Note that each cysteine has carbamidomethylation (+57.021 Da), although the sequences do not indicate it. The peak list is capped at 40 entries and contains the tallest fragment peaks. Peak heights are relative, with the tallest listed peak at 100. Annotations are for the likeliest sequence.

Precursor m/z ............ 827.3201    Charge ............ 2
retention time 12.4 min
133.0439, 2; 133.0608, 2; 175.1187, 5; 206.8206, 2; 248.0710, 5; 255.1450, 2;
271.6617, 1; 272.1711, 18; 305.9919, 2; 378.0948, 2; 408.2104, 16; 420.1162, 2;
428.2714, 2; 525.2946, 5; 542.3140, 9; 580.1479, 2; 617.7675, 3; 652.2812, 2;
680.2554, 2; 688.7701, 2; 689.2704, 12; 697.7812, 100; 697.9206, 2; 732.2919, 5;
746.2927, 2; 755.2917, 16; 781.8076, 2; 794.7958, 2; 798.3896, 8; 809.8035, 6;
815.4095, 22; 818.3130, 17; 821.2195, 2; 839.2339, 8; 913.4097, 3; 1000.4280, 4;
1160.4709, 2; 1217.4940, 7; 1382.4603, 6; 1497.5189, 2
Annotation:
175.1187: y1 +R
272.1711: y2 +P
428.2714: y3 +R
542.3140: y4 +N
815.4095: y7 +SGE
408.2104: y7 2+
617.7675: y11 2+
697.7812: y12 2+ +C
755.2917: y13 2+ +N(+0.98)
420.1162: b4
839.2339: b8
1382.4603: b13
255.1450: y2-NH3
525.2946: y4-NH3
798.3896: y7-NH3
913.4097: y8-NH3
1160.4709: y10-NH3
1217.4940: y11-NH3
688.7701: y12-H2O 2+
689.2704: y12-NH3 2+
746.2927: y13-H2O 2+
821.2195: b8-H2O
818.3130: prec-H2O 2+
248.0710: CS internal
133.0439: imm C(cam)
Top candidate: GSN(+0.98)CGCSDSGENRPR - 99%
PTMs: deamidation on N3
Chemical formula: C59H96N24O28S2
Theoretical neutral mass: 1652.6267 Da
Precursor error: -0.7 ppm
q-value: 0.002
Protein match: Uncharacterized protein (CD630_15810, Q186D6)
Protein positions: 42-56
Species: Clostridioides difficile
Neutral mass: 1652.626 Da
Residues whose order the peaks leave open: G1-S2, G5-D8, S9-E11

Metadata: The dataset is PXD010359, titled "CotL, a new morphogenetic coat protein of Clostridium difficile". This sample is of Clostridioides difficile 630 origin. The sample: strain: 630; material: spores; extract: total spore proteins, urea 8 M. The peptides come from proteins digested with trypsin. These are HCD spectra acquired on Q Exactive HF.